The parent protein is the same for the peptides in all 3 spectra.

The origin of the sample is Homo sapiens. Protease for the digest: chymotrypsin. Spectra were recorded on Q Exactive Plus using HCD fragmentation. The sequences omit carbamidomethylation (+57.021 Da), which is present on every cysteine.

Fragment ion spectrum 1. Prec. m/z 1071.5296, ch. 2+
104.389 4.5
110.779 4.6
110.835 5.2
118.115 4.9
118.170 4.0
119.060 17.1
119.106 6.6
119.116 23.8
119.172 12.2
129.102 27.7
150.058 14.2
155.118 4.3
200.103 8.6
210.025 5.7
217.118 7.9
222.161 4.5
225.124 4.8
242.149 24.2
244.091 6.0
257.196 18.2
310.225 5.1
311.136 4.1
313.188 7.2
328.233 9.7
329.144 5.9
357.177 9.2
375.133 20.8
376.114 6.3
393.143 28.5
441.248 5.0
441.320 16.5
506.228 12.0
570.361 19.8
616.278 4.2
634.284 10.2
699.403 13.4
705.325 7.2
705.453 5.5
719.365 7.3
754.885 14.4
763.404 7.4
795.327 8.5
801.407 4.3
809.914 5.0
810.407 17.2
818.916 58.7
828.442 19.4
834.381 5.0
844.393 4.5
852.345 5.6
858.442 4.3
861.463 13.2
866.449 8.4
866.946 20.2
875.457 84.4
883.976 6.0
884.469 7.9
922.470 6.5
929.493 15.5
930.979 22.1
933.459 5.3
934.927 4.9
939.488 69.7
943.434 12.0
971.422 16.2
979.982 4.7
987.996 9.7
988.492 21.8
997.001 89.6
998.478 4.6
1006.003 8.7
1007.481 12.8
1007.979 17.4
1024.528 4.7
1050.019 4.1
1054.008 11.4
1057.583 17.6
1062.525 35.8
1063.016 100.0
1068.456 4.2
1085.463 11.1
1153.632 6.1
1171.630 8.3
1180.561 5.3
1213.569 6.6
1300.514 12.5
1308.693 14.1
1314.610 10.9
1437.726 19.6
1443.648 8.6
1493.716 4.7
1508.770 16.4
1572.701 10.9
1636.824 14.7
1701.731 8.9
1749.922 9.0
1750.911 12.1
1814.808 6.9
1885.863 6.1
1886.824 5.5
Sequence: KKALEEETKNHEAQIQDM - 0.99
Fragment matches: y1 = 150.058; internal AQ = 200.103; internal QI = 242.149; internal QD = 244.091; b2 = 257.196; b3-18 = 310.225; internal EAQ-18 = 311.136; internal AQI = 313.188; b3 = 328.233; internal EAQ = 329.144; internal IQD = 357.177; y3-18 = 375.133; y3-17 = 376.114; y3 = 393.143; internal AQIQ = 441.248; b4 = 441.320; y4 = 506.228; b5 = 570.361; y5-18 = 616.278; y5 = 634.284; b6 = 699.403; y6 = 705.325; b12^2 = 719.365; b13^2 = 754.885; b14-18^2 = 809.914; b14-17^2 = 810.407; b14^2 = 818.916; b7 = 828.442; b15-18^2 = 866.449; b15-17^2 = 866.946; b15^2 = 875.457; b8 = 929.493; b16-17^2 = 930.979; y16-17^2 = 934.927; b16^2 = 939.488; y16^2 = 943.434; y8 = 971.422; b17-18^2 = 987.996; b17-17^2 = 988.492; b17^2 = 997.001; y17-18^2 = 998.478; y17^2 = 1007.481; y17^2 isotope = 1007.979; b9 = 1057.583; precursor-18^2 = 1062.525; precursor-17^2 = 1063.016; y9 = 1085.463; b10-18 = 1153.632; b10 = 1171.630; y10 = 1213.569; b11 = 1308.693; y11 = 1314.610; b12 = 1437.726; y12 = 1443.648; b13 = 1508.770; y13 = 1572.701; b14 = 1636.824; y14 = 1701.731; b15 = 1749.922; b15 isotope = 1750.911; y15 = 1814.808; y16 = 1885.863

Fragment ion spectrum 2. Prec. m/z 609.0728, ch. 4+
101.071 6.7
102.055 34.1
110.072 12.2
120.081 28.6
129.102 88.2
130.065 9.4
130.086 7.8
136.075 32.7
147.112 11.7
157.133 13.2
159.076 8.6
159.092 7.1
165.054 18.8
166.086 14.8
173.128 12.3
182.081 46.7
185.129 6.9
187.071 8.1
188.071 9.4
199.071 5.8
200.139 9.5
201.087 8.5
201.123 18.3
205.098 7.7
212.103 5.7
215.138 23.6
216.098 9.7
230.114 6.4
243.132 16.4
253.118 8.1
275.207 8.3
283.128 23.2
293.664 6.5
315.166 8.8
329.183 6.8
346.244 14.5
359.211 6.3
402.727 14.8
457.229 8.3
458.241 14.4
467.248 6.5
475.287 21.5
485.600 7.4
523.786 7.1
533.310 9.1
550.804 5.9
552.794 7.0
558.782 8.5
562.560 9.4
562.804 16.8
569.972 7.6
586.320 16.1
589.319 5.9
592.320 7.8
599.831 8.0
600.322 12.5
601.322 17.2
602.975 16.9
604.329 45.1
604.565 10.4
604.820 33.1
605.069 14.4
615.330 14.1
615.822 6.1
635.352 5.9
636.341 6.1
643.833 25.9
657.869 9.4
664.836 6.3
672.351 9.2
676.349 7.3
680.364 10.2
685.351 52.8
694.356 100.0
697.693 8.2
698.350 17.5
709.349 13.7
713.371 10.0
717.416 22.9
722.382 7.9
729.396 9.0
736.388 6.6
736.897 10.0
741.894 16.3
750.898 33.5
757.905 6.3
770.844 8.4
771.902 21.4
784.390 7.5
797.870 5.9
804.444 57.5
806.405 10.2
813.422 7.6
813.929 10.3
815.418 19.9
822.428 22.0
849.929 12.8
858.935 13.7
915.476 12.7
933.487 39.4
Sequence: ADTKKKVDDDLGTIESLEEAKK - 0.99
Fragment matches: Imm-E = 102.055; y1-18 = 129.102; y1-17 = 130.086; y1 = 147.112; a2 = 159.076; internal SL-28 = 173.128; b2 = 187.071; internal AK = 200.139; internal EA = 201.087; internal SL = 201.123; internal TI = 215.138; internal IE = 243.132; y2 = 275.207; y5-18^2 = 293.664; internal EAK = 329.183; y3 = 346.244; y6^2 = 359.211; y7^2 = 402.727; y8-18^2 = 458.241; y8^2 = 467.248; y4 = 475.287; y9^2 = 523.786; b10^2 = 558.782; y20^4 = 562.560; y5-18 = 586.320; y5 = 604.329; precursor-18^4 = 604.565; precursor-17^4 = 604.820; precursor-17^4 isotope = 605.069; b12^2 = 643.833; b13-18^2 = 685.351; b13^2 = 694.356; y6 = 717.416; b14-18^2 = 741.894; b14^2 = 750.898; y7 = 804.444; b15^2 = 815.418; b16-18^2 = 849.929; b16^2 = 858.935; b17^2 = 915.476; y8 = 933.487

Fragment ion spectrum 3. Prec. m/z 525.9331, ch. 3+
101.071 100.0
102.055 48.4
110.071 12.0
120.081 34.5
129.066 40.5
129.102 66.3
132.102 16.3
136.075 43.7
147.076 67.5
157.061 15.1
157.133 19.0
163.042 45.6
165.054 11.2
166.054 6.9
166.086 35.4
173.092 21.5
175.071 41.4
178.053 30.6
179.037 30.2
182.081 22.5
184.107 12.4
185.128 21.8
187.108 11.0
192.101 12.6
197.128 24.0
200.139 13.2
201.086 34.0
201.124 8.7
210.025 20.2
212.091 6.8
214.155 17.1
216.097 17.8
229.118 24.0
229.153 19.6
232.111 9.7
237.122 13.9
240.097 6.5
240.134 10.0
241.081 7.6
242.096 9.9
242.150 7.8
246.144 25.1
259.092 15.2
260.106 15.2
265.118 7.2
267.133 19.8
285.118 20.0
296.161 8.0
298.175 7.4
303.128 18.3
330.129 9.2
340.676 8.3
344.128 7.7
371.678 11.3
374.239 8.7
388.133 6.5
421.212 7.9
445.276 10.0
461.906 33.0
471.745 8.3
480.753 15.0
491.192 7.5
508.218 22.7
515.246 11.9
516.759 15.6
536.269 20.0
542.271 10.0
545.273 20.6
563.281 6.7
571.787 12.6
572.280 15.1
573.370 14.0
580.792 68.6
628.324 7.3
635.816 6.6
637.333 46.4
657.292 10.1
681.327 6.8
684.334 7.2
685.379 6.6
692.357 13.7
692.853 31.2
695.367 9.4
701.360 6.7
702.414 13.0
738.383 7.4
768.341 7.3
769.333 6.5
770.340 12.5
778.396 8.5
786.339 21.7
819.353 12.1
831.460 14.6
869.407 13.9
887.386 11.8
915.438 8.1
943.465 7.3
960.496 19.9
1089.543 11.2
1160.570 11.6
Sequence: SSQLAEEEEKAKNL - 0.99
Fragment matches: Imm-Q = 101.071; Imm-E = 102.055; y1 = 132.102; a2 = 147.076; b2-18 = 157.061; b2 = 175.071; y2-17 = 229.118; y2 = 246.144; b3-18 = 285.118; b3 = 303.128; internal AEE = 330.129; y3 = 374.239; internal EEE = 388.133; y4 = 445.276; y8-18^2 = 471.745; y8^2 = 480.753; y9-18^2 = 536.269; y9^2 = 545.273; y10-18^2 = 571.787; y10-17^2 = 572.280; y5 = 573.370; y10^2 = 580.792; y11-18^2 = 628.324; y11^2 = 637.333; y12-18^2 = 692.357; y12-17^2 = 692.853; y12^2 = 701.360; y6 = 702.414; y7 = 831.460; y8-17 = 943.465; y8 = 960.496; y9 = 1089.543; y10 = 1160.570

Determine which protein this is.
Myosin-10 (MYH10, P35580).